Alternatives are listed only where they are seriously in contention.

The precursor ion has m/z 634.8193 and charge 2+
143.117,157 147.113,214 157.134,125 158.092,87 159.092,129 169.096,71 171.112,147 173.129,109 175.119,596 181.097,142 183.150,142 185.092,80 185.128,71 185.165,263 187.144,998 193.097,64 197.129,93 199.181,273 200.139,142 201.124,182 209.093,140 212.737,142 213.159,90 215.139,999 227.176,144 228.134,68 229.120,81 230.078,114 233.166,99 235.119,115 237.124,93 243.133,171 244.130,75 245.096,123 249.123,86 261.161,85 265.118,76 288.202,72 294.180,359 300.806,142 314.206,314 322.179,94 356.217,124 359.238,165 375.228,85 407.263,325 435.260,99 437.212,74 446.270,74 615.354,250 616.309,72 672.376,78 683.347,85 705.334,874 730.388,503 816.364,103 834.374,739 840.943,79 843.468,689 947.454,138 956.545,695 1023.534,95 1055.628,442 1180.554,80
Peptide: [Gln->pyro-Glu]-QPLLEAC[Carbamidomethyl]DALR
P(correct): 0.99
Calculated monoisotopic mass: 1267.6231 Da; Error: +0.8 ppm; Intensity explained: 30%; Backbone bonds with an ion: 7 of 10
Peak annotations:
143.117,157[none] 147.113,214[none] 157.134,125[none] 158.092,87[y1-17] 159.092,129[none] 169.096,71[none] 171.112,147[none] 173.129,109[none] 175.119,596[y1] 181.097,142[a2] 183.150,142[none] 185.092,80[none] 185.128,71[none] 185.165,263[none] 187.144,998[none] 193.097,64[none] 197.129,93[none] 199.181,273[none] 200.139,142[none] 201.124,182[none] 209.093,140[b2] 212.737,142[none] 213.159,90[none] 215.139,999[none] 227.176,144[none] 228.134,68[none] 229.120,81[none] 230.078,114[none] 233.166,99[none] 235.119,115[none] 237.124,93[none] 243.133,171[none] 244.130,75[none] 245.096,123[none] 249.123,86[none] 261.161,85[none] 265.118,76[none] 288.202,72[y2] 294.180,359[a3] 300.806,142[none] 314.206,314[none] 322.179,94[b3] 356.217,124[LLE internal] 359.238,165[y3] 375.228,85[none] 407.263,325[a4] 435.260,99[b4] 437.212,74[none] 446.270,74[none] 615.354,250[none] 616.309,72[none] 672.376,78[none] 683.347,85[none] 705.334,874[y6] 730.388,503[none] 816.364,103[y7-18] 834.374,739[y7] 840.943,79[none] 843.468,689[none] 947.454,138[y8] 956.545,695[none] 1023.534,95[none] 1055.628,442[none] 1180.554,80[none]

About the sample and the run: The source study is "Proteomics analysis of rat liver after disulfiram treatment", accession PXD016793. The sample was obtained from Rattus norvegicus. Cleaved with trypsin. MS instrument: Q Exactive | fragmentation: HCD.